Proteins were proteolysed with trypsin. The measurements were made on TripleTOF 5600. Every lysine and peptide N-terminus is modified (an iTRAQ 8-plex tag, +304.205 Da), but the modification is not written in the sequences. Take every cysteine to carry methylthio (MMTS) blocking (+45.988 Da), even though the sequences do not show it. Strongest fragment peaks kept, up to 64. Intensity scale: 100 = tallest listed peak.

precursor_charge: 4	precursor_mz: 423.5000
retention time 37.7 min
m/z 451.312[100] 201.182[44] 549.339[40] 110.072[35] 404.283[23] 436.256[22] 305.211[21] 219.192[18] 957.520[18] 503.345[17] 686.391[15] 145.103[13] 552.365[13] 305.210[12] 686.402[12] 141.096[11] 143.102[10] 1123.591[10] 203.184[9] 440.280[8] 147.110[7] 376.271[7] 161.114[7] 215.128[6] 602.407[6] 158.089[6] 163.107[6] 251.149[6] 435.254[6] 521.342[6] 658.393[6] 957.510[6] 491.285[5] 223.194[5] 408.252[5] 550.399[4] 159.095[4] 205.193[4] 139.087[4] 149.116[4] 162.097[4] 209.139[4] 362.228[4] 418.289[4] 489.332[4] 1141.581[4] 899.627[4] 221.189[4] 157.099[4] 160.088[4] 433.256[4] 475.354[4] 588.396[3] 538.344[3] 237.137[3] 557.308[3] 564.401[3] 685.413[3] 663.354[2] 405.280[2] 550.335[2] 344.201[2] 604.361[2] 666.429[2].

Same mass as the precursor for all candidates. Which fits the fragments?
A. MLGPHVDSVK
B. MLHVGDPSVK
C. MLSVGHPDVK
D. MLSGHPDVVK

B fits best. Match counts for b and y ions: 4 for A, 6 for B, 4 for C and 4 for D.

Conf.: near certain, 99%
Fragment ions: 451.312 (y1), 436.256 (b1), 549.339 (b2), 686.391 (b3), 957.510 (b6), 1141.581 (b8), 1123.591 (b8-H2O), 408.252 (a1), 521.342 (a2), 658.393 (a3), 110.072 (H immonium), 305.211 (whole tag)